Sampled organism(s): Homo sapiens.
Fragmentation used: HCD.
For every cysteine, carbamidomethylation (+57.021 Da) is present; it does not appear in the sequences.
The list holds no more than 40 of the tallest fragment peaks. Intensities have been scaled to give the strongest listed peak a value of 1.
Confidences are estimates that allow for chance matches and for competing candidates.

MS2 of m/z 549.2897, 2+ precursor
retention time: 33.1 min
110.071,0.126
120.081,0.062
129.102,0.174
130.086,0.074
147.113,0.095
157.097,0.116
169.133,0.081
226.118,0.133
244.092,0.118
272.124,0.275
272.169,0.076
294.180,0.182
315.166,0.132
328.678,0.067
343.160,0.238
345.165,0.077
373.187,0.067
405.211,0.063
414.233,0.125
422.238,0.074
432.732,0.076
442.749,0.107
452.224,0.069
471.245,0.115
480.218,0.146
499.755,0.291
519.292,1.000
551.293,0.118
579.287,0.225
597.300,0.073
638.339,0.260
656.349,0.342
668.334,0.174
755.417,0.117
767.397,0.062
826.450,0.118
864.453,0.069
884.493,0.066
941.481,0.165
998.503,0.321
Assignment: VGDAVHPQFK [secure]
Calculated mass: 1096.5665 Da
Error: -1.5 ppm
Matched intensity: 77%
Bonds covered: 9 of 9
Protein: Isochorismatase domain-containing protein 2 (ISOC2, Q96AB3)
Location: 169-178
Taxon: Homo sapiens
Measured neutral mass: 1096.565 Da
Order not fixed by the main ion series: none
Assignments: {"imm(H)": 110.071, "imm(F)": 120.081, "a(2)": 129.102, "y(1)-17": 130.086, "y(1)": 147.113, "b(2)": 157.097, "internal PQ": 226.118, "internal GDA": 244.092, "b(3)": 272.124, "y(2)": 294.180, "a(4)": 315.166, "y(5)(2+)": 328.678, "b(4)": 343.160, "internal PQF": 373.187, "y(3)-17": 405.211, "y(3)": 422.238, "y(8)(2+)": 471.245, "y(9)(2+)": 499.755, "y(4)": 519.292, "a(6)": 551.293, "b(6)": 579.287, "y(5)": 656.349, "y(6)": 755.417, "y(7)": 826.450, "y(8)": 941.481, "y(9)": 998.503}